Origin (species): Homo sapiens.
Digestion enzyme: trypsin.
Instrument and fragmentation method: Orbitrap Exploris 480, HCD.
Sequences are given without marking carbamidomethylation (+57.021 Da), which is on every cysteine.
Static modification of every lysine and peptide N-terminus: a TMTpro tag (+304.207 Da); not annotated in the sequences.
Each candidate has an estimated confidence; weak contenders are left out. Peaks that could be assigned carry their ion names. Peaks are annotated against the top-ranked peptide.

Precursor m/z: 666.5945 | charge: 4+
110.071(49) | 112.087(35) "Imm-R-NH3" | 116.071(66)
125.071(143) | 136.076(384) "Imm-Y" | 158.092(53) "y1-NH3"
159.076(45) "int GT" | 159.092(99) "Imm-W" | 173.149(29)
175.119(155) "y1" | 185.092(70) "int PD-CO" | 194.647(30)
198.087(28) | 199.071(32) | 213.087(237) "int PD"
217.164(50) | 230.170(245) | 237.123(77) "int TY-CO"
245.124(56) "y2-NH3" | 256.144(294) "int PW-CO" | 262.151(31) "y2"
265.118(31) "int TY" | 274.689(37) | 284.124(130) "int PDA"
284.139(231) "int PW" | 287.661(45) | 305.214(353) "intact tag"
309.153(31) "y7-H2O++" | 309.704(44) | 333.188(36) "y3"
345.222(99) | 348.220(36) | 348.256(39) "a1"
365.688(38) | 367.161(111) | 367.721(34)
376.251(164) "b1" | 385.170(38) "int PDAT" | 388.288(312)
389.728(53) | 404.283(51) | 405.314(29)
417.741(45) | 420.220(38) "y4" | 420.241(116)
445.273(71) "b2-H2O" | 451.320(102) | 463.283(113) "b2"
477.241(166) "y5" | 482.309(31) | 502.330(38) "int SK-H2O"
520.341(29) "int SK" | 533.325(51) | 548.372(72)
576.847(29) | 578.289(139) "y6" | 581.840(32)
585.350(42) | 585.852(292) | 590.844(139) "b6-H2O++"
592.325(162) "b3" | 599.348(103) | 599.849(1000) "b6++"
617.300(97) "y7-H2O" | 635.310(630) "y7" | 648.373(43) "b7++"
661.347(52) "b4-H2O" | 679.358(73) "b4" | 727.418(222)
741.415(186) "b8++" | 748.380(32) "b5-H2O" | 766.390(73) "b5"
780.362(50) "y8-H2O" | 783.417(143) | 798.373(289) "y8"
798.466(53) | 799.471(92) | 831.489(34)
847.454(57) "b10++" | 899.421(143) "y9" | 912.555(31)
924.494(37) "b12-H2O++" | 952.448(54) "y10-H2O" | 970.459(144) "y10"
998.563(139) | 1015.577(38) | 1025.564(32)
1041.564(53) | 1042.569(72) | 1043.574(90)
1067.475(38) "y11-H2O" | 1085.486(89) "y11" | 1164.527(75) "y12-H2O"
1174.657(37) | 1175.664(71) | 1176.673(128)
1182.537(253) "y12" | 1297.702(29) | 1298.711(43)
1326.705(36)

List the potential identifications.
* ASESSKPWPDATYGTGSASR (0.99)

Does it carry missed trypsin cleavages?
Missed sites: 0.